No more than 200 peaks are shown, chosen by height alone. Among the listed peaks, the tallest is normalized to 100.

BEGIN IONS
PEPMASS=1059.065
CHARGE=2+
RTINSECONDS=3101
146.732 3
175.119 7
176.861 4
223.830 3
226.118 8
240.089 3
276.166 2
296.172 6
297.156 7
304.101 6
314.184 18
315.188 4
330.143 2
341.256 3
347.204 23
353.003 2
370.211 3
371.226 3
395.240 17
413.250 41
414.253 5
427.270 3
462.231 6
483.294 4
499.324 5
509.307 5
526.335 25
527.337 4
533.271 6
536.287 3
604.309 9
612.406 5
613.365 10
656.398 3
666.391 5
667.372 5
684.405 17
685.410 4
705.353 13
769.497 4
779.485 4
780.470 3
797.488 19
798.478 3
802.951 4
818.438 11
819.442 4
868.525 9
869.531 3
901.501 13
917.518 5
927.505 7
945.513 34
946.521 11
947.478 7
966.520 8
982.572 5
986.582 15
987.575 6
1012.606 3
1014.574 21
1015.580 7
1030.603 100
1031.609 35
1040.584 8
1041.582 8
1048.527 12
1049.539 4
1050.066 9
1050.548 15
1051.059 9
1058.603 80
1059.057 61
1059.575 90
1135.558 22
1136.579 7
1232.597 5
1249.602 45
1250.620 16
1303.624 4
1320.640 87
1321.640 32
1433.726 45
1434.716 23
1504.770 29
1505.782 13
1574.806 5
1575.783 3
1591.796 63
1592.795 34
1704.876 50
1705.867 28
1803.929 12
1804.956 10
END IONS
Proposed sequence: ANKVLSAIANSTELTAADATR
Confidence in the match: high
Modifications: none
Elemental formula: C88H153N27O33
Monoisotopic mass: 2116.1124 Da
Precursor neutral mass: 2116.115 Da
Order not fixed by the main ion series: A1-N2
Fragment annotation: 175.119 = y_1, 276.166 = y_2, 296.172 = b_3-H2O, 297.156 = b_3-NH3, 314.184 = b_3, 315.188 = b_3+i, 341.256 = int. KVL, 347.204 = y_3, 370.211 = int. AIAN, 371.226 = int. VLSA, 395.240 = b_4-H2O, 413.250 = b_4, 414.253 = b_4+i, 462.231 = y_4, 509.307 = b_5-NH3, 526.335 = b_5, 527.337 = b_5+i, 533.271 = y_5, 604.309 = y_6, 613.365 = b_6, 666.391 = b_7-H2O, 667.372 = b_7-NH3, 684.405 = b_7, 685.410 = b_7+i, 705.353 = y_7, 769.497 = a_8, 779.485 = b_8-H2O, 797.488 = b_8, 818.438 = y_8, 819.442 = y_8+i, 868.525 = b_9, 869.531 = b_9+i, 947.478 = y_9, 966.520 = y_19^2, 982.572 = b_10, 1048.527 = y_10, 1049.539 = y_10+i, 1050.066 = precursor-H2O^2, 1050.548 = precursor-NH3^2, 1051.059 = precursor-NH3^2+i, 1059.057 = precursor^2, 1135.558 = y_11, 1249.602 = y_12, 1303.624 = y_13-NH3, 1320.640 = y_13, 1321.640 = y_13+i, 1433.726 = y_14, 1504.770 = y_15, 1505.782 = y_15+i, 1591.796 = y_16, 1592.795 = y_16+i, 1704.876 = y_17, 1705.867 = y_17+i, 1803.929 = y_18

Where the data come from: The sample was sourced from Maribacter sp. MAR_2009_72. The sample: strain: MAR_2009_72 (DSM 29384); material: cells; medium: HaHa_100V with 0.3 g/L casamino acids; treatment: galactose; dose: 2 g/L; time: harvest at OD600 0.25. The protease used was trypsin. These are HCD spectra acquired on Q Exactive HF.